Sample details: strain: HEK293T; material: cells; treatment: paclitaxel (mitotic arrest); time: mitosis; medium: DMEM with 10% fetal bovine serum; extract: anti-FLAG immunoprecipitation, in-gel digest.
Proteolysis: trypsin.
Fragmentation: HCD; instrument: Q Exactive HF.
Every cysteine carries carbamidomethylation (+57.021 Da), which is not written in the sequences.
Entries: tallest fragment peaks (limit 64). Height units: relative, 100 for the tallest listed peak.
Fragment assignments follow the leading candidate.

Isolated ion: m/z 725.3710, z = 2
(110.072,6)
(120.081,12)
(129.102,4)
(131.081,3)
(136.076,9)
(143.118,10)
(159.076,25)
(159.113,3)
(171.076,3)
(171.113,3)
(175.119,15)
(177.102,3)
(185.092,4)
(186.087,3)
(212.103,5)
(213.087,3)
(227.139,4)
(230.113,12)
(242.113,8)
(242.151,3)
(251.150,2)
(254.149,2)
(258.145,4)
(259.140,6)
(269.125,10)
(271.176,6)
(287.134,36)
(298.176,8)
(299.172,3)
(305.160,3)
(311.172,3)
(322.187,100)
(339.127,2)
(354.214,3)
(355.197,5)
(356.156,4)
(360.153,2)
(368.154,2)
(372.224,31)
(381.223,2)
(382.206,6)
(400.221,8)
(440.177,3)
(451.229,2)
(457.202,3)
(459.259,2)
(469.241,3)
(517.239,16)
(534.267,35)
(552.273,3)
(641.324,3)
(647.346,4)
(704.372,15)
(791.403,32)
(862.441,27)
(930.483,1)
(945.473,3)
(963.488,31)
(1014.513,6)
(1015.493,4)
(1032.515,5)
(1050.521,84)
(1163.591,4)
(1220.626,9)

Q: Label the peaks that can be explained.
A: y1 = 175.119; y2 = 322.187; y4 = 534.267; y5 = 647.346; y6 = 704.372; y7 = 791.403; y8 = 862.441; y9 = 963.488; y10 = 1050.521; y12 = 1220.626; b2 = 159.076; b3 = 230.113; b4 = 287.134; b5 = 400.221; y2-NH3 = 305.160; y4-NH3 = 517.239; y9-H2O = 945.473; y10-H2O = 1032.515; b3-H2O = 212.103; b4-H2O = 269.125; b5-H2O = 382.206; b6-H2O = 469.241; b8-H2O = 641.324; a2 = 131.081; a4 = 259.140; a5 = 372.224; internal GI-CO = 143.118; internal GI = 171.113; internal PD-CO = 185.092; internal GAG = 186.087; internal PD = 213.087; internal AGI = 242.151; internal GIS = 258.145; internal GAGI = 299.172; internal SGIP = 355.197; internal PDF = 360.153; imm F = 120.081

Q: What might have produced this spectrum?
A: TGAGISTASGIPDFR
Match confidence: 0.99

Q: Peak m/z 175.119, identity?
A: Peak m/z 175.119 -> y1: the last residue (R), charge 1+.

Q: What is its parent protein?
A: NAD-dependent protein deacylase sirtuin-6 (SIRT6, Q8N6T7), residues 51 to 65.